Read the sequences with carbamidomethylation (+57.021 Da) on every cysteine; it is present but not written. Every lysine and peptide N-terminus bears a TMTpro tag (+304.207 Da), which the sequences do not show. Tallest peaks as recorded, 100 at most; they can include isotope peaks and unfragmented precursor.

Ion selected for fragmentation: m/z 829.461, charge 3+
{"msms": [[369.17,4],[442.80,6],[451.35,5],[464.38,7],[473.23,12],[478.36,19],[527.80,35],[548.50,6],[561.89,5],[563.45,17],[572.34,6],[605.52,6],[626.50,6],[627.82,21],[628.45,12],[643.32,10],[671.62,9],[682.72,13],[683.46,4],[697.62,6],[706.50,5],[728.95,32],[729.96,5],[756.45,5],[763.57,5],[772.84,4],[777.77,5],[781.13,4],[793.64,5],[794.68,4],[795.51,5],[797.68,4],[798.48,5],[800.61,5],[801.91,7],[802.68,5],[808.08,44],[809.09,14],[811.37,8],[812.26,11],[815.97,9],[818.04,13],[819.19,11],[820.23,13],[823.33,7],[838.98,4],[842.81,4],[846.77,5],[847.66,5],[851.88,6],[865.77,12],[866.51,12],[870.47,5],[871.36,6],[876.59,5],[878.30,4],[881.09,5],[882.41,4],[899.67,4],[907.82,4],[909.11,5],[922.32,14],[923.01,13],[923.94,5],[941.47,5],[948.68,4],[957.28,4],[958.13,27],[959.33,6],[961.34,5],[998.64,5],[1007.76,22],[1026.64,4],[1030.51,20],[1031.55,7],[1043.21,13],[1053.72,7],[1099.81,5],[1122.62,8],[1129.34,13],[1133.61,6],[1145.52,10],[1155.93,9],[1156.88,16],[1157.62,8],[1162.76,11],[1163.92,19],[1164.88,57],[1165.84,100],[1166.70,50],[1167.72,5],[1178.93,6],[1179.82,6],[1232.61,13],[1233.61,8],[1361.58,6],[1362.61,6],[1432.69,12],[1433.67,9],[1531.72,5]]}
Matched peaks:
y4	473.23
y5	572.34
y6	643.32
y7	756.45
y8	870.47
y9	1030.51
y10	1145.52
y11	1232.61
y12	1361.58
y13	1432.69
y14	1531.72
y15^2	801.91
b3^2	478.36
b4^2	527.80
b5^2	563.45
b6^2	627.82
b7^2	671.62
b8^2	728.95
b10^2	865.77
b11^2	922.32
b12^2	958.13
b13^2	1007.76
b14^2	1043.21
b15^2	1099.81
b16^2	1156.88
y9 13C	1031.55
y11 13C	1233.61
y12 13C	1362.61
y13 13C	1433.67
ID: KFAVAESDCNLAVALNR 99%
Chemical formula: C96[13C]14H182N26[15N]4O32S; Explained intensity: 35%; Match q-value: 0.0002; Neutral mass: 2485.361 Da

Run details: The sample was taken from Homo sapiens. The sample: strain: HEK293A; material: cells; extract: streptavidin pulldown of biotinylated proteins; multiplexed conditions: Galphaq(Q209L)-TurboID, Galphaq(wild type)-TurboID, TurboID-CaaX control. Digestion protease: trypsin. Fragmentation by CID; spectra measured on Orbitrap Fusion. Fragments were measured at unit resolution, so match them within 0.5 m/z.